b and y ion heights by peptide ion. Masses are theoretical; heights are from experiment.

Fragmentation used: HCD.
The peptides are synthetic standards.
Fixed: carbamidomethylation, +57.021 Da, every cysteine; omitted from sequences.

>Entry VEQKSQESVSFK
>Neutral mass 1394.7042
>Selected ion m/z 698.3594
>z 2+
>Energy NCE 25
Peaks
357.18   200 b3, 584.30   999 y10(2+), 648.83   200 y11(2+), 911.45   799 y8, 1039.54   400 y9
$$$$

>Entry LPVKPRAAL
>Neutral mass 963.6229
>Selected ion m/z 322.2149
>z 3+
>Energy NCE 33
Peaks
132.10   60 y1, 211.14   20 b2, 328.22   30 y6(2+), 426.28   40 y8(2+), 430.28   60 y4, 527.33   999 y5
655.42   699 y6, 754.49   430 y7
$$$$

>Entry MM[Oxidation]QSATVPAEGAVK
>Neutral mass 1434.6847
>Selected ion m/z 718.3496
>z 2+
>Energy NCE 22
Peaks
147.11   20 y1, 246.18   20 y2, 279.08   400 b2, 374.24   20 y4, 407.14   230 b3, 494.17   120 b4
565.21   130 b5, 579.31   150 y12(2+), 652.83   210 y13(2+), 666.26   80 b6, 671.37   999 y7, 765.33   190 b7
770.44   250 y8, 871.49   529 y9, 942.53   290 y10, 1029.56   370 y11, 1157.62   579 y12
$$$$

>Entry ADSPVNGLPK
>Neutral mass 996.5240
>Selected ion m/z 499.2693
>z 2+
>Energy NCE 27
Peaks
147.11   150 y1, 187.07   420 b2, 244.17   569 y2, 274.10   180 b3, 357.25   20 y3, 362.72   999 y7(2+)
406.24   819 y8(2+), 414.27   110 y4, 470.22   20 b5, 528.31   260 y5, 627.38   300 y6, 724.44   699 y7
754.37   60 b8, 811.47   370 y8, 851.43   50 b9, 926.49   70 y9
$$$$

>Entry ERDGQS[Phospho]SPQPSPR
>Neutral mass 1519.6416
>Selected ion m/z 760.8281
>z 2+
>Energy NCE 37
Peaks
175.12   260 y1, 272.17   500 y2, 286.15   140 b2, 359.20   130 y3, 401.18   400 b3, 456.26   939 y4
586.26   150 b5, 681.37   999 y6, 696.31   380 y12(2+), 768.40   669 y7
$$$$